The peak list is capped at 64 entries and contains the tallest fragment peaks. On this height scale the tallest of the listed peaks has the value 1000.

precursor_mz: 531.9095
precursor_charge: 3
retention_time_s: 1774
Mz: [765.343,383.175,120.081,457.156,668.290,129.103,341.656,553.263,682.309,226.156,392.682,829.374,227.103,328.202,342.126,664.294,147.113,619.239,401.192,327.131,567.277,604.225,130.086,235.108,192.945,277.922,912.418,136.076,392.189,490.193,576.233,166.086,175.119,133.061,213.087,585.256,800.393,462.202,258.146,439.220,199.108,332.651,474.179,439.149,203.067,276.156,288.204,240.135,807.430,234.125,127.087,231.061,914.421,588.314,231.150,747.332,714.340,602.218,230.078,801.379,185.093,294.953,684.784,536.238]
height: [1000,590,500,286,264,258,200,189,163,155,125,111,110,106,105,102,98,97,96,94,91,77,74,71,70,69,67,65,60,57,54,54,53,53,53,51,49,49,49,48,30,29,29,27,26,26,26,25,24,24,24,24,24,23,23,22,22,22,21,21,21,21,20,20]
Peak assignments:
y1 +K	147.113
y2 +E	276.156
y3 +Y	439.220
y4 +N	553.263
y5 +D	668.290
y6 +P	765.343
y6++	383.175
y7 +F	912.418
y11++	684.784
b2 +PK	226.156
b5 +PED	567.277
b6 +D	682.309
b6++	341.656
b7 +F	829.374
y1-H2O	129.103
y1-NH3	130.086
y2-H2O	258.146
y4-NH3	536.238
y6-H2O	747.332
b6-H2O	664.294
b6-H2O++	332.651
a7	801.379
PD-CO internal	185.093
PE-CO internal	199.108
DD-CO internal	203.067
PD internal	213.087
PE internal	227.103
DN internal	230.078
DD internal	231.061
PDN internal	327.131
PEDD internal	457.156
PDNY internal	490.193
PEDDF internal	604.225
PDNYE internal	619.239
imm(F)	120.081
imm(Y)	136.076
Interpretation: PKPEDDFPDNYEK
Assignment confidence: 0.99
Other candidates: none
Formula: C71H100N16O26
Bond coverage: 9 of 12
From protein: Serine/threonine-protein phosphatase 4 regulatory subunit 3B (PPP4R3B, Q5MIZ7)
Residues: 735-747
Measured neutral mass: 1592.707 Da

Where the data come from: Taxon: Homo sapiens. Protein digestion was performed with trypsin. Fragmented using HCD.